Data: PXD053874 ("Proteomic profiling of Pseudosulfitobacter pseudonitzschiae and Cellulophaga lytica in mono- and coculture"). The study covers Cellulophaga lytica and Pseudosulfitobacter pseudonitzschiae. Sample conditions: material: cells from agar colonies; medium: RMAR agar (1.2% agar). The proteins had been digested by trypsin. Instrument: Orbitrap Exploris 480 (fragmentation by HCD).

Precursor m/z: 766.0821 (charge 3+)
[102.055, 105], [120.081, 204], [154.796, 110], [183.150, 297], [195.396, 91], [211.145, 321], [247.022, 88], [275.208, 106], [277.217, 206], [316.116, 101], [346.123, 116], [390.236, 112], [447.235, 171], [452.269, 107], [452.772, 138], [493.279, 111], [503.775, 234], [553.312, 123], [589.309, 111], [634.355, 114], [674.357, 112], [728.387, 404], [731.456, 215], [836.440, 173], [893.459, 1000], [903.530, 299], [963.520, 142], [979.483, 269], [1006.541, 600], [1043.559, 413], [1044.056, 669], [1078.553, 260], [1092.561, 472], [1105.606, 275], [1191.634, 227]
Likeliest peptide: IPPQAVDLEEVVIGAMMIDKK (very strong)
Modified residues: none; Molecular formula: C102H174N24O31S2; Theoretical neutral mass: 2295.2218 Da; Precursor error: +1.2 ppm; Bond coverage: 11 of 20; Protein match: Replicative DNA helicase (Celly_2399, F0RH12); Residues: 31-51; Protein's organism: Cellulophaga lytica; Order taken from the database: P3-E9, A15-M16, M17-I18
Peaks accounted for: {"102.06": "E immonium", "183.15": "a(2)", "211.15": "b(2)", "275.21": "y(2)", "390.24": "y(3)", "447.24": "y(8) 2+", "493.28": "internal-PPQAV", "503.78": "y(9) 2+", "553.31": "y(10) 2+", "634.36": "y(5)", "728.39": "y(20) 3+", "836.44": "y(7)", "893.46": "y(8)", "963.52": "b(9)", "1006.54": "y(9)", "1043.56": "y(19) 2+", "1044.06": "y(19) 2+ M+1", "1092.56": "b(10)", "1105.61": "y(10)", "1191.63": "b(11)"}